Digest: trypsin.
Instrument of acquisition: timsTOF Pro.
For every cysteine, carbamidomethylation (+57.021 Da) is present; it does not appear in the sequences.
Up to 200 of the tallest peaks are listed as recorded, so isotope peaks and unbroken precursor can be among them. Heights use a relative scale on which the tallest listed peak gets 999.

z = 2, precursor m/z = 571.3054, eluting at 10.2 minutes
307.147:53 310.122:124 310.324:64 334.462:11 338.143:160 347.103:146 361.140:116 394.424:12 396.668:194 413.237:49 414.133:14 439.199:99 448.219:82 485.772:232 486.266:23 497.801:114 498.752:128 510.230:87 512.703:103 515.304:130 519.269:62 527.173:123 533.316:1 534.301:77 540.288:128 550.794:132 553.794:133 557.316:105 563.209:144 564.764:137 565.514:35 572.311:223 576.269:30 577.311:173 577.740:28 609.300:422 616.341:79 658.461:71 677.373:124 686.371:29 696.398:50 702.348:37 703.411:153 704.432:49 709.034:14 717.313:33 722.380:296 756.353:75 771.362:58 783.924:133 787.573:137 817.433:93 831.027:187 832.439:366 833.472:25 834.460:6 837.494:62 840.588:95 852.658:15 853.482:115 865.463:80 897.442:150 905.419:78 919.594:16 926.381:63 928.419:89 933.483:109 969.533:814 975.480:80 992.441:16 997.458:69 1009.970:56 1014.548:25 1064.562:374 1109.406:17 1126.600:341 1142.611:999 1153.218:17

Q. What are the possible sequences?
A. TAHEAVLLCK [near certain, 98%]

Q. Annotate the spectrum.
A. y2 = 307.147, y4 = 533.316, y6 = 703.411, y8 = 969.533, b4 = 439.199, b5 = 510.230, b6 = 609.300, b7 = 722.380, y4-H2O = 515.304, internal EAVL = 413.237

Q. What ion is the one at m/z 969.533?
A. The annotation at m/z 969.533 is y8, which stands for the last 8 residues (HEAVLLCK), charge 1+.

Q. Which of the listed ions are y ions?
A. y2, y4, y6 and y8.